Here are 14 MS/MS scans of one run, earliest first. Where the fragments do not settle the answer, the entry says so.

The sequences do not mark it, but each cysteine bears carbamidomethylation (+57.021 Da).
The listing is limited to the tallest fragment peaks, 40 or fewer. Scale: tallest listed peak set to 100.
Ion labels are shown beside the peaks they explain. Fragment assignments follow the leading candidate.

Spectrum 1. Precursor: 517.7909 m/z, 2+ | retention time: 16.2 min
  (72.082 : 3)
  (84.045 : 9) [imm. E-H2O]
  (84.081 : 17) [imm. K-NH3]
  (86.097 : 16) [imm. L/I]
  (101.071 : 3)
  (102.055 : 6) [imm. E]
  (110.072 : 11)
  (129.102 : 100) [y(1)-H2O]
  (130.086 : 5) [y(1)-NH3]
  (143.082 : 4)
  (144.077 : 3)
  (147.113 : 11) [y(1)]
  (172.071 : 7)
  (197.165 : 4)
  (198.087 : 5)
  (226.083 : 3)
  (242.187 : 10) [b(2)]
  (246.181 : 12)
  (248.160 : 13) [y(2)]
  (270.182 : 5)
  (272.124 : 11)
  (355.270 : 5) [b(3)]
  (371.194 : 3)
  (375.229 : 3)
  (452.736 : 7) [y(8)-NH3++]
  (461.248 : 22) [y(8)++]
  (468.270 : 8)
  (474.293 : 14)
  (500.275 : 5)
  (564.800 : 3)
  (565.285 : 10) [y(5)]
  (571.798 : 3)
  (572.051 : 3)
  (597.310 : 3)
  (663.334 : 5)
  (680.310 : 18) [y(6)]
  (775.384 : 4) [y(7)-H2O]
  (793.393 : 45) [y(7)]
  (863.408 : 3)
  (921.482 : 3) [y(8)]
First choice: IKLDSTETK (confidence 99%)
Matched intensity: 71%
Protein's organism: Homo sapiens
Residues the ladder does not order: S5-E7

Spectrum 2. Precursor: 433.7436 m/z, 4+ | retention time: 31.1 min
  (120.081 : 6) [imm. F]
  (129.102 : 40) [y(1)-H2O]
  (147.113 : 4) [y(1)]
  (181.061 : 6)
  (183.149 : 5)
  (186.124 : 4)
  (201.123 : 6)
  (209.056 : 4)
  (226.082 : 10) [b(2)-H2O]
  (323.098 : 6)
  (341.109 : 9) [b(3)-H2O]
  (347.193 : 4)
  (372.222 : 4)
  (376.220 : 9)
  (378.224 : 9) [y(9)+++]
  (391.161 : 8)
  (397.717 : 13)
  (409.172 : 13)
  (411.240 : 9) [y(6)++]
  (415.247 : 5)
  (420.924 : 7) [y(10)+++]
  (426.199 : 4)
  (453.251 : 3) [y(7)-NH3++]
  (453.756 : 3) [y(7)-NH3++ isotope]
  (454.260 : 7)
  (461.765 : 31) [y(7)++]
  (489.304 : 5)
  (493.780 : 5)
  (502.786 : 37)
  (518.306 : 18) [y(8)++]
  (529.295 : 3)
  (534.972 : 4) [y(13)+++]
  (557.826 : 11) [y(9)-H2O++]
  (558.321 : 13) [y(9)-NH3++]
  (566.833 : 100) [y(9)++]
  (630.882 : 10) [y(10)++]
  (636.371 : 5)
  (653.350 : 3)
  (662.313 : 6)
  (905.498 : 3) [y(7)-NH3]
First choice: ENDIKPLTSFRQRK (confidence 99%)
Matched intensity: 64%
Protein's organism: Homo sapiens
Residues the ladder does not order: N2-I4, S9-R13

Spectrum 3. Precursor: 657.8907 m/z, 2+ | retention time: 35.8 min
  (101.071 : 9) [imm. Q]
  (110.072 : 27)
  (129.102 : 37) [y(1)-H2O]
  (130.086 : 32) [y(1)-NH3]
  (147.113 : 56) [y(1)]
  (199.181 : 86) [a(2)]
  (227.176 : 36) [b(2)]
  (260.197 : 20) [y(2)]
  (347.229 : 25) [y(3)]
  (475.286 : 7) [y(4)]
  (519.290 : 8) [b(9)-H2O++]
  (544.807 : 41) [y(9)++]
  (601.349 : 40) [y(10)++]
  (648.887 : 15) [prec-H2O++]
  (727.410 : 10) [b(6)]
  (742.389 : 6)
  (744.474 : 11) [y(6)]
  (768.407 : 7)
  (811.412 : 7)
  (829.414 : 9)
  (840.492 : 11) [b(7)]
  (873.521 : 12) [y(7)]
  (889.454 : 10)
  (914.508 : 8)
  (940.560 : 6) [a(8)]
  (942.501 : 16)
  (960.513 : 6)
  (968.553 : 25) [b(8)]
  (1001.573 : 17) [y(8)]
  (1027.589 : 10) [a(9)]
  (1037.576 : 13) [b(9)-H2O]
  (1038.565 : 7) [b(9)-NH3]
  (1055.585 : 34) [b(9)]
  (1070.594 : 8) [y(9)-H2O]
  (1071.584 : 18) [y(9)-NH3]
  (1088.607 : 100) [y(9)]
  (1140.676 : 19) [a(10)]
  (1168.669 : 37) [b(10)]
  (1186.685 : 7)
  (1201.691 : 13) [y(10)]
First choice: ILSQERIQSLK (confidence 99%)
Matched intensity: 88%
Protein's organism: Homo sapiens
Residues the ladder does not order: none

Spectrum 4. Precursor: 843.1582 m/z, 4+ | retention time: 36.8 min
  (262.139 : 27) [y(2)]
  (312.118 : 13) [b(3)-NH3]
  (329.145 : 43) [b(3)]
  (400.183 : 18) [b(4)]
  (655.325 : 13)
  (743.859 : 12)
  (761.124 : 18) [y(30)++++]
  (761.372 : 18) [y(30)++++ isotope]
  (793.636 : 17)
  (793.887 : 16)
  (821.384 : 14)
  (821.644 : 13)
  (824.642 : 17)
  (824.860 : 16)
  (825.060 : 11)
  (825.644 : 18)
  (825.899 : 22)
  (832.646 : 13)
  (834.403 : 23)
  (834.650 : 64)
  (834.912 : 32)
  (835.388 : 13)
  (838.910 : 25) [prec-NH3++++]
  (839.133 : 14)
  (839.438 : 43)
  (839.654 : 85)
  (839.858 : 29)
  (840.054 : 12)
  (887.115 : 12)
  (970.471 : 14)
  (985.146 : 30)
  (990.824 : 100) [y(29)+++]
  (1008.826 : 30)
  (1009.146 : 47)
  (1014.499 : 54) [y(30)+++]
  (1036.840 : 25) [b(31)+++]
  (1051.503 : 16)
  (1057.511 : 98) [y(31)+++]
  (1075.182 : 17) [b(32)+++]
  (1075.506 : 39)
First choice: AQEAPSETPRGPGESVERARGGQAVTSMAAEDK (confidence 60%)

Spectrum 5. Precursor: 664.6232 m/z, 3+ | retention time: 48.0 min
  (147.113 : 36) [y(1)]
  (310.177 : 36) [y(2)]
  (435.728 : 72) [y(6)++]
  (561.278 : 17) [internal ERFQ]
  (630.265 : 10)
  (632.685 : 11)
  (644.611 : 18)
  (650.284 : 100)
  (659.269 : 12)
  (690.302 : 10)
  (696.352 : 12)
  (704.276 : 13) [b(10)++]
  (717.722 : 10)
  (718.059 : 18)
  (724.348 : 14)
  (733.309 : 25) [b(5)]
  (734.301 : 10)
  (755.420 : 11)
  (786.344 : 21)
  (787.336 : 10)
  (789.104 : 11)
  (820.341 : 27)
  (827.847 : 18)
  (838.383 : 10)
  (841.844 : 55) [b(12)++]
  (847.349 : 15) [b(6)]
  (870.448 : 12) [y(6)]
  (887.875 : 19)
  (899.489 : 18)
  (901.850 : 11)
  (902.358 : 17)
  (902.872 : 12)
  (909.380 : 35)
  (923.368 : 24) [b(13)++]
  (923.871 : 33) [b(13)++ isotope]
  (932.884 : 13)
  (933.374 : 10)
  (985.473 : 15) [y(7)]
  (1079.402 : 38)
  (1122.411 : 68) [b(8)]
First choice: (carb)-PFRCENCDERFQYK (confidence 99%)
Matched intensity: 45%
Protein's organism: Homo sapiens
Residues the ladder does not order: P1-E5, E9-R10, F11-Q12

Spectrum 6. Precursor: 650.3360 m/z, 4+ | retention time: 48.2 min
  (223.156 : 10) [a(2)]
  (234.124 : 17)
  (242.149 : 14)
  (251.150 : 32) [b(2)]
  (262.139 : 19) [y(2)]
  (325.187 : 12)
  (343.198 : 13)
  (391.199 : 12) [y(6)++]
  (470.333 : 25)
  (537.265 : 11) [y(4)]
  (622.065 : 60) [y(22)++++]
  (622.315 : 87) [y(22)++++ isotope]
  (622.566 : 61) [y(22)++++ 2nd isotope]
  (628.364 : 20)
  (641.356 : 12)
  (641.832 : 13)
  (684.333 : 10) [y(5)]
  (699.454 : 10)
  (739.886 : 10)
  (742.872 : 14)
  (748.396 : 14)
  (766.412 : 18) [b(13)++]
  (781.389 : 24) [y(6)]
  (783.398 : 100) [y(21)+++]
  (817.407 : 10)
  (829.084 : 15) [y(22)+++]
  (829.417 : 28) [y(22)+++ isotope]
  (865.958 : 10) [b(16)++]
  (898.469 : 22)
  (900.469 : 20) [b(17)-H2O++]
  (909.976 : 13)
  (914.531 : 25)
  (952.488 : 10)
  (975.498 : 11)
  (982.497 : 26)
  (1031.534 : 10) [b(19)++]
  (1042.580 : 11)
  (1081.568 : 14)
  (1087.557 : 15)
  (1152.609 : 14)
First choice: IHGSMLRAHRCVLAAGSPFFQDK (confidence 90%)
Matched intensity: 60%
Protein's organism: Homo sapiens
Residues the ladder does not order: G3-L13, A14-G16, F20-Q21, D22-K23

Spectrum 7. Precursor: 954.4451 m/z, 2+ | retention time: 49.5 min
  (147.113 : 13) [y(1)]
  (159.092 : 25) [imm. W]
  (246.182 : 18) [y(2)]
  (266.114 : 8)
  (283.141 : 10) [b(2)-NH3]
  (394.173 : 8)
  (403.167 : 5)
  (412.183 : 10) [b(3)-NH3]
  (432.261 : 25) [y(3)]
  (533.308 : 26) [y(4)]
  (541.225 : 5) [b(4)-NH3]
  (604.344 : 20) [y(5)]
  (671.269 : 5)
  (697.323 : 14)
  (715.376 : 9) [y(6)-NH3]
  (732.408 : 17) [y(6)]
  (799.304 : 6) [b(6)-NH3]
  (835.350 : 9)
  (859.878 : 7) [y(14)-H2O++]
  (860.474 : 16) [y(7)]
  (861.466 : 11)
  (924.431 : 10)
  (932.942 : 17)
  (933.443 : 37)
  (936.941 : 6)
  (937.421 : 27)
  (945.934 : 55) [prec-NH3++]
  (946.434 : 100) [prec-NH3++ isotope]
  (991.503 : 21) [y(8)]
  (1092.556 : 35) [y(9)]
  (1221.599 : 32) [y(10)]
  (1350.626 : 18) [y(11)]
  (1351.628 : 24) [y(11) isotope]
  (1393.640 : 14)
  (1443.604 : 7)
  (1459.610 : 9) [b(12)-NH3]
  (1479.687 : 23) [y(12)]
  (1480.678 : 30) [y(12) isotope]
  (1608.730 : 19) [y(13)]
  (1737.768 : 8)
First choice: (carb)-KQEEEETMQQATWVK (confidence 99%)
Matched intensity: 75%
Protein's organism: Homo sapiens
Residues the ladder does not order: K1-Q2

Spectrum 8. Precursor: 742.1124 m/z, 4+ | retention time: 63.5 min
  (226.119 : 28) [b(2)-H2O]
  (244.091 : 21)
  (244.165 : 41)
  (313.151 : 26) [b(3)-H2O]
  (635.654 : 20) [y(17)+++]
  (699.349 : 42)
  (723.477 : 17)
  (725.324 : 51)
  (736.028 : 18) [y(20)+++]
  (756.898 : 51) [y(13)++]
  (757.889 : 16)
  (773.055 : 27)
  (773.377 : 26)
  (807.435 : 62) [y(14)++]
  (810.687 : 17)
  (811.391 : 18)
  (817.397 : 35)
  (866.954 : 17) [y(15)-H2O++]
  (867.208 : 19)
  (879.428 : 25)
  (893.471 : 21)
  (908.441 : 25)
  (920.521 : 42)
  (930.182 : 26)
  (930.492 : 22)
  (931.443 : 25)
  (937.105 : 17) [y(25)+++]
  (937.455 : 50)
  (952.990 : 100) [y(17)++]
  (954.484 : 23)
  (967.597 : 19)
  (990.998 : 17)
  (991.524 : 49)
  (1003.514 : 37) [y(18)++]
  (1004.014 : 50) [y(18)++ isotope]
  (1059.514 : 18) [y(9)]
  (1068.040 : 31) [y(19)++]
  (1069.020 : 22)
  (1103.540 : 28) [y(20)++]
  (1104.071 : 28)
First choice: (carb)-LSSWDQAETPGHTPSLRWDETPGRAK (confidence 90%)
Matched intensity: 41%
Protein's organism: Homo sapiens
Residues the ladder does not order: S2-Q6, P10-H12, P14-R17, W18-K26

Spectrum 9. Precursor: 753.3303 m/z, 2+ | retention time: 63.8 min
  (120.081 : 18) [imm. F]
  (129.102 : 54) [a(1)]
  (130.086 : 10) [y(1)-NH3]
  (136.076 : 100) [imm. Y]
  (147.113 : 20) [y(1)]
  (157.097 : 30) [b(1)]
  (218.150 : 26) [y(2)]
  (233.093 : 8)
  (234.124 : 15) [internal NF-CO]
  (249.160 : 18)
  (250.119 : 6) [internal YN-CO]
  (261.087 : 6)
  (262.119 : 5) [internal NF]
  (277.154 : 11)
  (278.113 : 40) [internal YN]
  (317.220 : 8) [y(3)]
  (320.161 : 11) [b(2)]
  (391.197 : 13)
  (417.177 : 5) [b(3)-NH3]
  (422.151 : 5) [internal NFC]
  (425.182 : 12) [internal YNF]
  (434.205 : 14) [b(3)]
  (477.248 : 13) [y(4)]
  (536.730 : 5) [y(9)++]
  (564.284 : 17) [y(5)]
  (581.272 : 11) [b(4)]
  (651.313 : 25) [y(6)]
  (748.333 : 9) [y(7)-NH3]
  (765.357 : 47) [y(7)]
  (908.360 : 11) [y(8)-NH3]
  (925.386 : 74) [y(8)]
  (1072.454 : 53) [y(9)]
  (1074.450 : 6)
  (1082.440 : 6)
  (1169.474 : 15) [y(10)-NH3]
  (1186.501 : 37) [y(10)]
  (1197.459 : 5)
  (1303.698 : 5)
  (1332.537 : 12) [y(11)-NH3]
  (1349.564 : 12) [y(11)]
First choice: (carb)-LYNFCNSSCVAK (confidence 99%)
Matched intensity: 90%
Protein's organism: Homo sapiens
Residues the ladder does not order: none

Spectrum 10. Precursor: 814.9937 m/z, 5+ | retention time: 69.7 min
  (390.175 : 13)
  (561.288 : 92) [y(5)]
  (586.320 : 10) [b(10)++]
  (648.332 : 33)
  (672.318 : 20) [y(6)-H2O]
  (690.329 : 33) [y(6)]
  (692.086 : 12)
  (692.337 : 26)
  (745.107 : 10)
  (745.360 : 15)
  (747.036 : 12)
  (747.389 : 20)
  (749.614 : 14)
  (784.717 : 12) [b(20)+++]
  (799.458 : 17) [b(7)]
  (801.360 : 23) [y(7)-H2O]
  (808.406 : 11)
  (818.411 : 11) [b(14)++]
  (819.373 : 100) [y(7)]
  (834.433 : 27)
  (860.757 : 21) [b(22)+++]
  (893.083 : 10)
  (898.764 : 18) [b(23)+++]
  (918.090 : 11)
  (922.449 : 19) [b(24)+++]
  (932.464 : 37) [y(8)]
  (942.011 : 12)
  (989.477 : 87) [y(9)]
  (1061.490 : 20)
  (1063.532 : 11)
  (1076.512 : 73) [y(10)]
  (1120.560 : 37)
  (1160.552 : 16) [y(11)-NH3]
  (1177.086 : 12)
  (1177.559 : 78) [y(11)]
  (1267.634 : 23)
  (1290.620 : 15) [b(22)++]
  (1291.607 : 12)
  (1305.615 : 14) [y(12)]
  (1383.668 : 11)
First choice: KVDLETLKEDSEFTKVEMDNLDNAQTSGIEEPSETK picked at isotope +1 (confidence 85%)
Matched intensity: 66%
Protein's organism: Homo sapiens
Residues the ladder does not order: K1-L7, K8-D10, S11-T14, K15-N20, L21-D22, P32-K36

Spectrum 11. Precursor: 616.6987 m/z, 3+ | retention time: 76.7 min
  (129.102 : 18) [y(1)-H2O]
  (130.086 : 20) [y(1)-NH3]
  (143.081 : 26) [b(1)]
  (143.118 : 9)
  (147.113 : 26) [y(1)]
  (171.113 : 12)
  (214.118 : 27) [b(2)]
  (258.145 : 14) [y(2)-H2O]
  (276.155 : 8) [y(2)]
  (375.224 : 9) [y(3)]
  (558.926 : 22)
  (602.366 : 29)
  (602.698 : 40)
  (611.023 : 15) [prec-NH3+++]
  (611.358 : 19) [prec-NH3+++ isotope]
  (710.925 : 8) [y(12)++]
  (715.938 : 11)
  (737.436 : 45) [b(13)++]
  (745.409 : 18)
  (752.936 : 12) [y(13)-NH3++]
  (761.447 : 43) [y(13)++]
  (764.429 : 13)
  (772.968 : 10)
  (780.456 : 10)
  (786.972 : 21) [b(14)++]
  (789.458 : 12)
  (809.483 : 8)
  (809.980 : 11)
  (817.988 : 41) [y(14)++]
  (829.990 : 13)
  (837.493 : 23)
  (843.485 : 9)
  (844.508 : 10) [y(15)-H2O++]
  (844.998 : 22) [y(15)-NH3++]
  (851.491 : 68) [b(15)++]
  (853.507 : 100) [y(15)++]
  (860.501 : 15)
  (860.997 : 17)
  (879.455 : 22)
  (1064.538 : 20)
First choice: (carb)-VALTLARLARHVEVEK (confidence 90%)
Matched intensity: 63%
Protein's organism: Homo sapiens
Residues the ladder does not order: L5-E13

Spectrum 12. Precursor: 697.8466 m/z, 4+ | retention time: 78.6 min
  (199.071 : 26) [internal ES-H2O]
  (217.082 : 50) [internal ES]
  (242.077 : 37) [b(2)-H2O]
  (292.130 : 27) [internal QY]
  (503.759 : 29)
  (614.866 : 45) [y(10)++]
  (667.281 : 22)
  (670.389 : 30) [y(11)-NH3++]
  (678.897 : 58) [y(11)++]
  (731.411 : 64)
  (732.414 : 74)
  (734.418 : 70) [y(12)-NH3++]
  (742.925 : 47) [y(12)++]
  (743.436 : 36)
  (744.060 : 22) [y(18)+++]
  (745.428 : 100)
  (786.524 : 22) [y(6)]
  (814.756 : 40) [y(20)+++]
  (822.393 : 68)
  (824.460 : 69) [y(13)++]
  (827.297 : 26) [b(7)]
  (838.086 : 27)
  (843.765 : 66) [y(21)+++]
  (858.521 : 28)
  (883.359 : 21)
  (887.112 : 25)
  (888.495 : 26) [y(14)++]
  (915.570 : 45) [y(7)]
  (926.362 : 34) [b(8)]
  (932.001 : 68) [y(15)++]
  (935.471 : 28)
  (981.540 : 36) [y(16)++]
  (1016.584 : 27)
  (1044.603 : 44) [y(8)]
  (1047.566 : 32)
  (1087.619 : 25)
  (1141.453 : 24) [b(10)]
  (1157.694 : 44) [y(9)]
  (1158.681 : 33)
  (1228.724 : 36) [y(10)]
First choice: (carb)-SESPDHMVSQYQQALEEIERLKK (confidence 99%)
Matched intensity: 61%
Protein's organism: Homo sapiens
Residues the ladder does not order: S1-E2, P4-D5, H6-M7, I18-K23

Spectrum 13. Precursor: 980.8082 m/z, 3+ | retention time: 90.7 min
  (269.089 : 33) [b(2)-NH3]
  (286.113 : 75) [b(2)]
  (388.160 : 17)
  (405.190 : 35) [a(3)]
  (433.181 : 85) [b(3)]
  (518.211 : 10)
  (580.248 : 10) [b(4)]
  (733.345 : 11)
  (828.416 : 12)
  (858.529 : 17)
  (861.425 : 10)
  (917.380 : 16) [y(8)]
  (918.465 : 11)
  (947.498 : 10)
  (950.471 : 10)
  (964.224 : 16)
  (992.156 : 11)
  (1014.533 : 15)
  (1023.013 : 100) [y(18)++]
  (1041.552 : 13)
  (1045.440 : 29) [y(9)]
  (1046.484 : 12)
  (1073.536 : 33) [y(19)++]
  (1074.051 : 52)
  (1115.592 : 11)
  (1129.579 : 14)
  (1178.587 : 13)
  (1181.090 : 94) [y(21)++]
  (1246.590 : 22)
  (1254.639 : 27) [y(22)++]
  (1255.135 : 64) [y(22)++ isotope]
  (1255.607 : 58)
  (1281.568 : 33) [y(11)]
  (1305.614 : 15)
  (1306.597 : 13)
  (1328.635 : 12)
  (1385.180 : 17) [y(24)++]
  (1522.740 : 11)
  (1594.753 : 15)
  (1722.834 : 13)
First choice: (carb)-QNFFSQTPILQALQHVQASCDEAHK (confidence 90%)
Matched intensity: 61%
Protein's organism: Homo sapiens
Residues the ladder does not order: S5-Q6, P8-Q14, H15-V16, A18-K25

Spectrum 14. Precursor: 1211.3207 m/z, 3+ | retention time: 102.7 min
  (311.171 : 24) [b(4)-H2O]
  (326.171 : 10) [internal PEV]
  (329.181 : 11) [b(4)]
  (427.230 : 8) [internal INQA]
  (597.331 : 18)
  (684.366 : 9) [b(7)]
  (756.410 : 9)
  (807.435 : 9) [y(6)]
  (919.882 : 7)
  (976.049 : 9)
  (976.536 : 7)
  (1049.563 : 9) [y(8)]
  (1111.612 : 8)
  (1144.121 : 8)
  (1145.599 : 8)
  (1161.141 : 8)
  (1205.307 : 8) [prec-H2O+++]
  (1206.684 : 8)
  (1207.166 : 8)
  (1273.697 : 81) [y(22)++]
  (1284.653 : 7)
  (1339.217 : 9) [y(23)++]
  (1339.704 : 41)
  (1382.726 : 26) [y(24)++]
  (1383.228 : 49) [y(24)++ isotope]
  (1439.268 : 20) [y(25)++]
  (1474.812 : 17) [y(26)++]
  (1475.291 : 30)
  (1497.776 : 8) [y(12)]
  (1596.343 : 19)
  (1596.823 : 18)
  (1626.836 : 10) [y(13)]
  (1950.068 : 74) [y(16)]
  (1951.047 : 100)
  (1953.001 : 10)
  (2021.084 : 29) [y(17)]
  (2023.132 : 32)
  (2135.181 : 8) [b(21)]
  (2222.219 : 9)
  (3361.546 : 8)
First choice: AASVINQALSMPEVSIAPLLELTAYEIFERDLK (confidence 90%)
Matched intensity: 53%
Protein's organism: Homo sapiens
Residues the ladder does not order: A1-V4, I5-Q7, P12-I16, P18-L20, L22-Y25, E26-I27, F28-K33

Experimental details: The analysed material came from Homo sapiens. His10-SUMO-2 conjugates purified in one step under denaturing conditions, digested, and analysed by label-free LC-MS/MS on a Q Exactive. Sample details: strain: U2OS; treatment: hydroxyurea; time: 24 h; extract: His10-SUMO-2 conjugate purification (denaturing). Digestion enzyme: trypsin. Fragmentation method: HCD.